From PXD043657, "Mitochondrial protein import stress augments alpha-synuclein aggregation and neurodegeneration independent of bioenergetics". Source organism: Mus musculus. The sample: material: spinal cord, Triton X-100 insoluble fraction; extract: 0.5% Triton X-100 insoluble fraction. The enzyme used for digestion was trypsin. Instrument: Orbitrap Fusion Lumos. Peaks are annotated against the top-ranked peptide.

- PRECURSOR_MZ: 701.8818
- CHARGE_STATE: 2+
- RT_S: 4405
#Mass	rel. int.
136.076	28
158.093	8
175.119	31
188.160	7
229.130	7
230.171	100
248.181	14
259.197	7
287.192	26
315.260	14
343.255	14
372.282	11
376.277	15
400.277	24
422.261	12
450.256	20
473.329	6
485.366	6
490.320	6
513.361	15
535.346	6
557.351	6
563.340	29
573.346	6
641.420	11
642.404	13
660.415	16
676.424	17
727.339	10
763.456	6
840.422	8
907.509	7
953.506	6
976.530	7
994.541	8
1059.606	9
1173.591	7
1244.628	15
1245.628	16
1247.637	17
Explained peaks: y1 = 175.119; y7 = 727.339; y8 = 840.422; y9 = 953.506; b1 = 287.192; b2 = 450.256; b3 = 563.340; b4 = 676.424; b5 = 763.456; b7 = 907.509; b8 = 994.541; y1-NH3 = 158.093; y2-NH3 = 229.130; b8-H2O = 976.530; a1 = 259.197; a2 = 422.261; a3 = 535.346; immonium Y = 136.076; intact tag = 230.171
Peptide: (+229.16)-GYLISGSSYAR
How sure: near certain
Backbone bonds with an ion: 8 of 10
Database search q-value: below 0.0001
Organism: Mus musculus
Measured neutral mass: 1401.749 Da